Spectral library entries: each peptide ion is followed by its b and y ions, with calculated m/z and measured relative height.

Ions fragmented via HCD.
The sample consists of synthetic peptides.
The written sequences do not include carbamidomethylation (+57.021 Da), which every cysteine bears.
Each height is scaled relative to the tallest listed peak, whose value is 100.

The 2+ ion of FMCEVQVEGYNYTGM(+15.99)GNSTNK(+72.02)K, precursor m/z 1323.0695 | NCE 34
147.113=41 [y1] 279.116=69 [b2] 347.229=90 [y2] 562.320=87 [y4] 649.352=100 [y5]

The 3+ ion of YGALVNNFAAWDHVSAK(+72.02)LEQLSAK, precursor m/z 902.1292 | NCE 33
147.113=14 [y1] 218.150=10 [y2] 221.092=75 [b2] 292.129=100 [b3] 305.182=23 [y3]
405.213=17 [b4] 418.266=14 [y4] 504.282=3 [b5] 530.306=2 [y9²⁺] 546.325=10 [y5]
675.367=13 [y6] 691.886=6 [y12²⁺] 730.341=7 [b13²⁺] 788.451=16 [y7] 842.439=8 [y14²⁺]
877.957=7 [y15²⁺] 913.476=13 [y16²⁺] 950.473=4 [b9] 987.010=11 [y17²⁺] 988.567=9 [y8]
1044.031=5 [y18²⁺] 1059.604=9 [y9] 1101.053=25 [y19²⁺] 1146.636=46 [y10] 1150.587=23 [y20²⁺]
1207.129=4 [y21²⁺] 1245.705=13 [y11] 1382.764=14 [y12] 1497.791=13 [y13] 1683.870=11 [y14]
1754.907=7 [y15]

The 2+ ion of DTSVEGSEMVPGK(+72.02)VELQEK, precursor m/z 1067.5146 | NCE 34
147.113=3 [y1] 217.082=6 [b2] 276.155=3 [y2] 304.114=4 [b3] 403.182=3 [b4]
404.214=5 [y3] 517.298=12 [y4] 532.225=4 [b5] 646.341=15 [y5] 745.409=9 [y6]
805.321=5 [b8] 936.362=3 [b9] 945.525=2 [y7] 1002.547=5 [y8] 1099.599=100 [y9]
1198.668=12 [y10] 1602.804=5 [y14] 1731.847=2 [y15]

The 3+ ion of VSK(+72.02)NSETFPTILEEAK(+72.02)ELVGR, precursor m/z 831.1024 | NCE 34
175.119=26 [y1] 187.108=2 [b2] 232.140=100 [y2] 287.171=4 [y5²⁺] 331.209=49 [y3]
387.224=5 [b3] 387.229=5 [y6²⁺] 444.293=27 [y4] 501.267=6 [b4] 573.336=50 [y5]
588.299=4 [b5] 695.367=3 [b12²⁺] 717.341=7 [b6] 763.925=4 [y13²⁺] 773.452=48 [y6]
818.389=10 [b7] 844.489=56 [y7] 965.457=24 [b8] 973.531=65 [y8] 1102.574=84 [y9]
1163.558=7 [b10] 1215.658=66 [y10] 1276.642=4 [b11] 1328.742=12 [y11] 1429.790=7 [y12]
1526.842=17 [y13]

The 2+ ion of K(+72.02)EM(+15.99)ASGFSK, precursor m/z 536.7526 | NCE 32
147.113=81 [y1] 234.145=72 [y2] 263.137=5 [y5²⁺] 298.656=1 [y6²⁺] 318.139=5 [b5²⁺]
330.166=92 [b2] 346.650=2 [b6²⁺] 372.173=3 [y7²⁺] 381.213=16 [y3] 420.184=6 [b7²⁺]
438.235=34 [y4] 477.201=44 [b3] 525.267=55 [y5] 596.304=56 [y6] 635.271=3 [b5]
692.292=2 [b6] 743.339=100 [y7] 872.382=43 [y8] 926.392=1 [b8]

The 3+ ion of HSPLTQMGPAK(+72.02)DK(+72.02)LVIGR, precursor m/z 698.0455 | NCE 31
175.119=50 [y1] 225.098=33 [b2] 232.140=100 [y2] 268.645=6 [b5²⁺] 322.151=4 [b3]
332.674=9 [b6²⁺] 345.224=76 [y3] 379.250=5 [y6²⁺] 398.195=4 [b7²⁺] 426.705=7 [b8²⁺]
435.235=31 [b4] 444.293=77 [y4] 475.232=1 [b9²⁺] 536.283=20 [b5] 536.822=9 [y8²⁺]
557.377=33 [y5] 610.808=7 [b11²⁺] 620.867=60 [y10²⁺] 649.377=36 [y11²⁺] 664.341=59 [b6]
668.322=1 [b12²⁺] 714.898=4 [y12²⁺] 757.493=42 [y6] 795.382=35 [b7] 824.922=1 [b14²⁺]
852.403=45 [b8] 872.520=83 [y7] 874.456=2 [b15²⁺] 930.998=4 [b16²⁺] 949.456=1 [b9]
1020.493=17 [b10] 1072.636=52 [y8] 1143.673=21 [y9] 1220.609=5 [b11] 1240.726=24 [y10]
1297.747=19 [y11] 1335.636=6 [b12] 1428.788=3 [y12] 1535.752=2 [b13]